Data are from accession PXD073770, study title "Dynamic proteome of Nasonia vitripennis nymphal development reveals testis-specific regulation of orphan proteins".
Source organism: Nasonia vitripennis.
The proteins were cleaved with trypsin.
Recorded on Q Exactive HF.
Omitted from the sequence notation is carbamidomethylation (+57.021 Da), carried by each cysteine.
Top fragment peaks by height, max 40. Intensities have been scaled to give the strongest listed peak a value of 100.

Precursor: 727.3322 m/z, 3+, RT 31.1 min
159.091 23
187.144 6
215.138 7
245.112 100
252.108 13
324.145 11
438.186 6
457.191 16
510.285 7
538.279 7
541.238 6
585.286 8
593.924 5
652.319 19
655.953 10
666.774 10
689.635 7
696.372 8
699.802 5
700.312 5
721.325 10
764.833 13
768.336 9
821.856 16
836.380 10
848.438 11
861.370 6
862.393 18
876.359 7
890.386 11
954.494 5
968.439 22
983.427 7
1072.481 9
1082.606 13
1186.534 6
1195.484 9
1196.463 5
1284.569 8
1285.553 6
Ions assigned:
  159.091 imm(W)
  187.144 a2
  215.138 b2
  245.112 y2
  252.108 internal HN
  324.145 internal WH
  438.186 internal WHN
  457.191 y4
  510.285 a4
  538.279 b4
  585.286 y5
  593.924 y16+++
  652.319 b5
  655.953 y17+++
  666.774 y12++
  689.635 y18+++
  721.325 precursor-H2O+++
  764.833 y14++
  821.856 y15++
  836.380 y8
  848.438 b7
  862.393 b15++
  890.386 y16++
  968.439 b17++
  983.427 y17++
  1195.484 y11
Interpretation: LTWHNPVHDDEGGHKPDPE (0.99)
Formula: C95H134N28O32 | Monoisotopic mass: 2178.9719 Da | Precursor mass error: +1.3 ppm | Matched intensity: 80%